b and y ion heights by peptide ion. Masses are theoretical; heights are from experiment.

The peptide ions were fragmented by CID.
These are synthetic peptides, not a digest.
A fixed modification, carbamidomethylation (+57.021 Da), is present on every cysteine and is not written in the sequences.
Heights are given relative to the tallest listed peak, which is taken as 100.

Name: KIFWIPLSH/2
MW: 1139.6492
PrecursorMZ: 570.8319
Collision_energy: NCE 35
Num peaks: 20
227.126 1 y4++
242.186 8 b2+
243.109 18 y2+
288.171 1 b4++
356.193 4 y3+
376.708 1 y6++
389.255 7 b3+
393.239 1 b6++
450.242 1 y7++
453.246 100 y4+
493.297 1 b8++
566.330 1 y5+
575.334 1 b4+
688.418 53 b5+
752.409 22 y6+
785.471 2 b6+
898.555 17 b7+
899.477 64 y7+
985.587 26 b8+
1012.561 27 y8+

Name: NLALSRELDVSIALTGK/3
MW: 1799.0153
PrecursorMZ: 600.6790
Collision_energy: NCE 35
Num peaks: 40
204.134 1 y2+
228.134 10 b2+
245.155 1 y5++
299.171 8 b3+
301.697 1 y6++
305.182 4 y3+
328.198 1 b6++
345.213 1 y7++
392.719 1 b7++
394.747 2 y8++
412.255 4 b4+
418.266 8 y4+
449.261 3 b8++
452.261 1 y9++
489.303 13 y5+
499.287 1 b5+
506.775 7 b9++
556.309 11 b10++
573.324 1 y11++
602.387 1 y6+
651.375 2 y12++
655.389 1 b6+
656.367 2 b12++
689.419 19 y7+
691.886 13 b13++
694.891 21 y13++
748.428 5 b14++
751.433 36 y14++
784.431 3 b7+
786.951 100 y15++
798.951 4 b15++
843.493 1 y16++
897.515 2 b8+
903.515 7 y9+
1012.542 4 b9+
1016.599 1 y10+
1111.611 1 b10+
1145.641 1 y11+
1198.643 1 b11+
1382.764 1 b13+

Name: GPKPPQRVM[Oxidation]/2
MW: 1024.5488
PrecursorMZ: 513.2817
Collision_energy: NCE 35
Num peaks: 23
155.081 3 b2+
166.053 7 y1+
190.618 1 b4++
239.145 1 b5++
265.122 16 y2+
275.144 1 y4++
283.176 20 b3+
323.671 1 y5++
372.197 18 y6++
380.229 4 b4+
381.224 3 b7++
421.223 3 y3+
430.759 12 b8++
436.245 34 y7++
477.282 3 b5+
484.771 6 y8++
549.281 1 y4+
605.341 2 b6+
646.334 9 y5+
743.387 100 y6+
761.442 2 b7+
860.510 7 b8+
871.482 2 y7+

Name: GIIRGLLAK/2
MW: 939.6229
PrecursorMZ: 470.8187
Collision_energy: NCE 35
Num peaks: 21
147.113 14 y1+
171.113 3 b2+
218.150 17 y2+
249.163 1 b5++
251.173 1 y5++
284.197 13 b3+
329.224 2 y6++
331.234 9 y3+
362.247 1 b7++
385.766 18 y7++
397.766 2 b8++
440.298 8 b4+
442.308 2 y8++
444.318 1 y4+
497.319 1 b5+
501.340 7 y5+
610.404 20 b6+
657.441 6 y6+
723.488 65 b7+
770.525 9 y7+
794.525 100 b8+